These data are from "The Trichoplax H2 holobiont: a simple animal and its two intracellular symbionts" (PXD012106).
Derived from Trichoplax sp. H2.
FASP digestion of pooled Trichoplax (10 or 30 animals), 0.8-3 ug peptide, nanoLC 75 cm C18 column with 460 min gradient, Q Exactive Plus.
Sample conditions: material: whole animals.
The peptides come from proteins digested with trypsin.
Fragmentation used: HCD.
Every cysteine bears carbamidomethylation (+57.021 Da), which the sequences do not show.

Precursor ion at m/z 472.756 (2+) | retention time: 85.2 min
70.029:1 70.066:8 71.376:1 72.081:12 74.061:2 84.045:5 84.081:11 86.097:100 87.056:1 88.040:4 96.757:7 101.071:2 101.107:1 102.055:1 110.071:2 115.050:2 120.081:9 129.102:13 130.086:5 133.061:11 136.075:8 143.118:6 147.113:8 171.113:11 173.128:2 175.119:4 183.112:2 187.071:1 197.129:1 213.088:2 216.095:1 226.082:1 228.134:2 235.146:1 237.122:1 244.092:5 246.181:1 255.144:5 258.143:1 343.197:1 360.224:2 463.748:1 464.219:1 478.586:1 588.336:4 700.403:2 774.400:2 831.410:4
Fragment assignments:
y1 +K	147.113
y2 +V	246.181
y3 +N	360.224
y5 +DI	588.336
y7 +GE	774.400
b2 +LG	171.113
b3 +G	228.134
y1-H2O	129.102
y1-NH3	130.086
y3-NH3	343.197
a2	143.118
precursor-H2O++	463.748
internal GG	115.050
internal GE	187.071
internal GGE-H2O	226.082
internal GGE	244.092
Imm-V	72.081
Imm-E-H2O	84.045
Imm-K-NH3	84.081
Imm-L/I	86.097
Imm-N	87.056
Imm-D	88.040
Imm-K	101.107
Imm-E	102.055
Peptide: LGGEDINVK 0.99
Explained intensity: 71%; Bonds covered: 6 of 8; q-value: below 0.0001; Protein: U1 small nuclear ribonucleoprotein 70 kDa (TRIADDRAFT_51837, B3RL10); Position in protein: 199-207